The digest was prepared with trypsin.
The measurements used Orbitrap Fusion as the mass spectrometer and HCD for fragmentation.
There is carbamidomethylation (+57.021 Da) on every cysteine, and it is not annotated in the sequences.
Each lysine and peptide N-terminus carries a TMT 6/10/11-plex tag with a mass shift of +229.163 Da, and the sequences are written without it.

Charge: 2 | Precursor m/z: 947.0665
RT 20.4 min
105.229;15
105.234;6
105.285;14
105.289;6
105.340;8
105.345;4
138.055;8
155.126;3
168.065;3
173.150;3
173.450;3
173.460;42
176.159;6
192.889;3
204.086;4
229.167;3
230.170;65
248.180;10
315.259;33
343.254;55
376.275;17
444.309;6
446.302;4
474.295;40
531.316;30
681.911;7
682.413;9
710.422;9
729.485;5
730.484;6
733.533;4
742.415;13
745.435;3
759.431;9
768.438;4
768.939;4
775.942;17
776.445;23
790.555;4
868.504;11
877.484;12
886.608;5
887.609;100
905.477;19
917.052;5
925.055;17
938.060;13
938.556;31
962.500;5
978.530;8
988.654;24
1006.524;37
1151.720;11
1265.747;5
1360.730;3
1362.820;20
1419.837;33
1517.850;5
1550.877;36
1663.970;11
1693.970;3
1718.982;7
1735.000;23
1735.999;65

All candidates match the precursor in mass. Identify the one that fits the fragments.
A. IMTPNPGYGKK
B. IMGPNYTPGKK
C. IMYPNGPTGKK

IMGPNYTPGKK, option B. How many b and y ions match? 11 for A, 20 for B and 13 for C.

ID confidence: confident
Peak identities: [(230.170, "intact tag"), (315.259, "a1"), (343.254, "b1"), (376.275, "y1"), (446.302, "a2"), (474.295, "b2"), (531.316, "b3"), (681.911, "y8^2+"), (682.413, "y8^2+ isotope"), (710.422, "y9^2+"), (733.533, "y2"), (742.415, "b5"), (759.431, "b10^2+"), (775.942, "y10^2+"), (776.445, "y10^2+ isotope"), (790.555, "y3"), (877.484, "a6"), (887.609, "y4"), (905.477, "b6"), (938.060, "precursor-H2O^2+"), (938.556, "precursor-NH3^2+"), (978.530, "a7"), (988.654, "y5"), (1006.524, "b7"), (1151.720, "y6"), (1362.820, "y8"), (1419.837, "y9"), (1517.850, "b10"), (1550.877, "y10")]